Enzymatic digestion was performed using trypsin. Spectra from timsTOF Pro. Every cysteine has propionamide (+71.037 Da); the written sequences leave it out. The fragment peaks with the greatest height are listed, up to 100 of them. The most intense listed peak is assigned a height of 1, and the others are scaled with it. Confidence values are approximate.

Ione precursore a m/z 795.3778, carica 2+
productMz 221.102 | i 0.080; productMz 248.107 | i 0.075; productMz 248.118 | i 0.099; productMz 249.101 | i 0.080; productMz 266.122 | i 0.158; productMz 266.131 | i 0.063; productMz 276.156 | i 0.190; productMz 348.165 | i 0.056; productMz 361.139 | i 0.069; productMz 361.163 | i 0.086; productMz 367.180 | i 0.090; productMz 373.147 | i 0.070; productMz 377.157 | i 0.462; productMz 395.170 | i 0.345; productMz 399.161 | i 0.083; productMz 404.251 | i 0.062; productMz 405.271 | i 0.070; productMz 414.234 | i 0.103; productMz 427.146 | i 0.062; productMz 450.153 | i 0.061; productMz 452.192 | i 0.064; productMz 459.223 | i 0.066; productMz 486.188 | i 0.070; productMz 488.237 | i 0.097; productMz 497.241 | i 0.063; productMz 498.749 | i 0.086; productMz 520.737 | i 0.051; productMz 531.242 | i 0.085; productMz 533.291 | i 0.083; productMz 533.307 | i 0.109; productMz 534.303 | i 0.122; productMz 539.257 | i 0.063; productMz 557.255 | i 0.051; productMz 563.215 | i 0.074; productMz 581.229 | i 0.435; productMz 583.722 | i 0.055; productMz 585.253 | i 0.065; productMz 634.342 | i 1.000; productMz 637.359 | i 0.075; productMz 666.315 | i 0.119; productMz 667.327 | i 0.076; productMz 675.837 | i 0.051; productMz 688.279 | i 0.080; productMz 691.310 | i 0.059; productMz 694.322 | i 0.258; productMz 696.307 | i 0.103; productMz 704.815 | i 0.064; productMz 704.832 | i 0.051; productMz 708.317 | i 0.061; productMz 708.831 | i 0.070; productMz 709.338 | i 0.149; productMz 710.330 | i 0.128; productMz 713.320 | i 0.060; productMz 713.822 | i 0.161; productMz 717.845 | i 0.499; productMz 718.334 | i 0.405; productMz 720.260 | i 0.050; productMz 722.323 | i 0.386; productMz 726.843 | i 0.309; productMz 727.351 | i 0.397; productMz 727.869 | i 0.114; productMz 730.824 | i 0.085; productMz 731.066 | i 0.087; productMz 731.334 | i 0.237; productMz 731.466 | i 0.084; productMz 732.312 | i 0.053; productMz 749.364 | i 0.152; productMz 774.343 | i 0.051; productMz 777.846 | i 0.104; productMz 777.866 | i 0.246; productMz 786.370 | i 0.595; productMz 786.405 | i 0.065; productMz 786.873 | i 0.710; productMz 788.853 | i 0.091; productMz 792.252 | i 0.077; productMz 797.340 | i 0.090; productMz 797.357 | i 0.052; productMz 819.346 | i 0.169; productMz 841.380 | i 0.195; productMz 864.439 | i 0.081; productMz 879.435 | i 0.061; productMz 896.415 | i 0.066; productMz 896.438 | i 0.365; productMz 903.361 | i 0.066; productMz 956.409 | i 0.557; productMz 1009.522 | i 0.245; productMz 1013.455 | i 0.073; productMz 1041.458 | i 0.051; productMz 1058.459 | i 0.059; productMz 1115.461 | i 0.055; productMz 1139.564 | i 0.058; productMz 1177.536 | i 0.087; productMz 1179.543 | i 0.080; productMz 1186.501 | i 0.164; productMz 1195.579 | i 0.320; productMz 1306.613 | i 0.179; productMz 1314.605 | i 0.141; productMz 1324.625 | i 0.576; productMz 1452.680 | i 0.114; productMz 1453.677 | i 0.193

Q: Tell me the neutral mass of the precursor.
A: Subtract 1.00728 from the m/z and multiply the result by 2: 1588.741 Da.

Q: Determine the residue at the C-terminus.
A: Lysine (K).

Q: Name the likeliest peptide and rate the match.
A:
* HQEGEIFDTEKEK | confident, 99%

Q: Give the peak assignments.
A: 248.118 b2-H2O, 249.101 b2-NH3, 266.122 b2, 276.156 y2, 377.157 b3-H2O, 395.170 b3, 404.251 y3, 452.192 b4, 488.237 TEKE internal, 533.291 y4, 563.215 b5-H2O, 581.229 b5, 634.342 y5, 694.322 b6, 713.320 b12-H2O++, 713.822 b12-NH3++, 717.845 y12-H2O++, 718.334 y12-NH3++, 722.323 b12++, 726.843 y12++, 727.351 y12++ isotope, 749.364 y6, 786.370 precursor-H2O++, 786.873 precursor-NH3++, 841.380 b7, 896.438 y7, 956.409 b8, 1009.522 y8, 1186.501 b10, 1195.579 y10, 1306.613 y11-H2O, 1314.605 b11, 1324.625 y11, 1452.680 y12, 1453.677 y12 isotope

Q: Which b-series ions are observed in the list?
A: b2, b3, b4, b5, b6, b7, b8, b10, b11 and b12.